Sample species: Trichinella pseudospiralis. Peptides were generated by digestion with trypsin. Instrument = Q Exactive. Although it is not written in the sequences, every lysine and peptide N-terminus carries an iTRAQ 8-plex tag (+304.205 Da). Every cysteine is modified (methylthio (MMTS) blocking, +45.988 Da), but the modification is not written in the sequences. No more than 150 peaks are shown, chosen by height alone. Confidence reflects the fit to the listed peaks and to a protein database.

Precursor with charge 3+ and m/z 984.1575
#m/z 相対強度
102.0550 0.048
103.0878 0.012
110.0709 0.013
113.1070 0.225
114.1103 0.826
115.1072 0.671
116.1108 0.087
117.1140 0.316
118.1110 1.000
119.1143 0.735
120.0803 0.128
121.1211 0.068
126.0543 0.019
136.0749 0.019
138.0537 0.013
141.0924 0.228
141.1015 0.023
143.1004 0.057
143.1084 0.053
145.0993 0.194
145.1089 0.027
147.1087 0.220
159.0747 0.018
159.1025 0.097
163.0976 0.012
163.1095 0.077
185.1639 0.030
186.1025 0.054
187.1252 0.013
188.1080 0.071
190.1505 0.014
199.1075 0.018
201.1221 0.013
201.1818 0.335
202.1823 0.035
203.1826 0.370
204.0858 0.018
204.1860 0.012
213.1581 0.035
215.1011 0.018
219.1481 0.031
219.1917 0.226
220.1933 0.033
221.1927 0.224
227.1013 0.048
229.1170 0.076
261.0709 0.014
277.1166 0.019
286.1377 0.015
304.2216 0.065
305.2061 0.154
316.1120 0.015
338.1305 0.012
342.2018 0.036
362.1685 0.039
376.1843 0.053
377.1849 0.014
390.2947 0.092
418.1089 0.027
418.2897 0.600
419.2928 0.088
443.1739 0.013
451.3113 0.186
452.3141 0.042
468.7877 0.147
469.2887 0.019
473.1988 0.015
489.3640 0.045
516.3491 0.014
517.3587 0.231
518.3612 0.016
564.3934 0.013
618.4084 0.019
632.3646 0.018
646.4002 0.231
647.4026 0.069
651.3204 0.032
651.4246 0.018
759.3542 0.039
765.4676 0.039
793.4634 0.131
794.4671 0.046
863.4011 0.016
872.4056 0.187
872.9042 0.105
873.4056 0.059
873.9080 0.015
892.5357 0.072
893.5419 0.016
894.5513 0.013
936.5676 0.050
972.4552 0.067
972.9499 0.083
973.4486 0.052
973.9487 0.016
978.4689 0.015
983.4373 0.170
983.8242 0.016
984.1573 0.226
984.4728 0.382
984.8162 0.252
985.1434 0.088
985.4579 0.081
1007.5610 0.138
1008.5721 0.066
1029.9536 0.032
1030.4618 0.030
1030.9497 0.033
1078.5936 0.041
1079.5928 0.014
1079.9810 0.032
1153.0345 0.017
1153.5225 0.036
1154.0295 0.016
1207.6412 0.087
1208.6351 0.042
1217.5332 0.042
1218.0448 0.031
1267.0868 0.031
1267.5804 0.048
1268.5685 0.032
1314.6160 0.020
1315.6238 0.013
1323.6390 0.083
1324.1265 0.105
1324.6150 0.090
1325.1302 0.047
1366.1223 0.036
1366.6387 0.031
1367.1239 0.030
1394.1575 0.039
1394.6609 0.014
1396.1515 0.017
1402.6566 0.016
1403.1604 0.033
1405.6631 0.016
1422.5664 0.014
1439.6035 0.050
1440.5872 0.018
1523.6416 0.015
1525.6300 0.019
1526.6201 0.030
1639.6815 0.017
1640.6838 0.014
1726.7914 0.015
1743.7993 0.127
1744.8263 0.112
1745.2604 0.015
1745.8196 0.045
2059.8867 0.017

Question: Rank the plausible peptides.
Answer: LVEFVDAEPESETCDRESLK
Estimated probability: 99%
Other candidates: none

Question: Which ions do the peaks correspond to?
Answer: 102.0550 E immonium; 113.1070 reporter; 114.1103 reporter; 115.1072 reporter; 116.1108 reporter; 117.1140 reporter; 118.1110 reporter; 119.1143 reporter; 121.1211 reporter; 199.1075 internal-EP-CO; 201.1221 internal-SL; 215.1011 internal-VD; 227.1013 internal-EP; 229.1170 internal-VE; 277.1166 internal-EF; 286.1377 internal-VDA; 316.1120 internal-DAE; 362.1685 internal-FVD; 376.1843 internal-VEF; 377.1849 internal-VEF 13C; 390.2947 a1; 418.2897 b1; 419.2928 b1 13C; 443.1739 internal-EPES; 451.3113 y1; 452.3141 y1 13C; 468.7877 y5 2+; 469.2887 y5 2+ 13C; 489.3640 a2; 517.3587 b2; 518.3612 b2 13C; 564.3934 y2; 618.4084 a3; 646.4002 b3; 647.4026 b3 13C; 651.3204 y8 2+; 651.4246 y3; 759.3542 y10 2+; 765.4676 a4; 793.4634 b4; 794.4671 b4 13C; 863.4011 y12-H2O 2+; 872.4056 y12 2+; 872.9042 y12 2+ 13C; 873.4056 y12 2+ 13C2; 873.9080 y12 2+ 13C3; 892.5357 b5; 893.5419 b5 13C; 894.5513 b5 13C2; 936.5676 y5; 972.4552 y14 2+; 972.9499 y14 2+ 13C; 973.4486 y14 2+ 13C2; 973.9487 y14 2+ 13C3; 978.4689 parent-NH3 3+; 1007.5610 b6; 1008.5721 b6 13C; 1029.9536 y15 2+; 1030.4618 y15 2+ 13C; 1078.5936 b7; 1079.5928 b7 13C; 1153.0345 y17 2+; 1207.6412 b8; 1208.6351 b8 13C; 1217.5332 y18 2+; 1218.0448 y18 2+ 13C; 1267.0868 y19 2+; 1267.5804 y19 2+ 13C; 1726.7914 y12-NH3; 1743.7993 y12

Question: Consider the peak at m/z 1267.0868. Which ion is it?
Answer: You are looking at y19 2+ at m/z 1267.0868, which corresponds to the last 19 residues (VEFVDAEPESETCDRESLK), charge 2+.

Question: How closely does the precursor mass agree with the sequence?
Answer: Error in ppm: -1.8 (calculated m/z 984.1593).

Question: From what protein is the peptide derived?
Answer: Nudix hydrolase 6 (T4A_12454, A0A0V1ED69), residues 60 to 79 (other genes whose proteins hold it: 3).

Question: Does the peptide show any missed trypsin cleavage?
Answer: The sequence shows 1: after R16.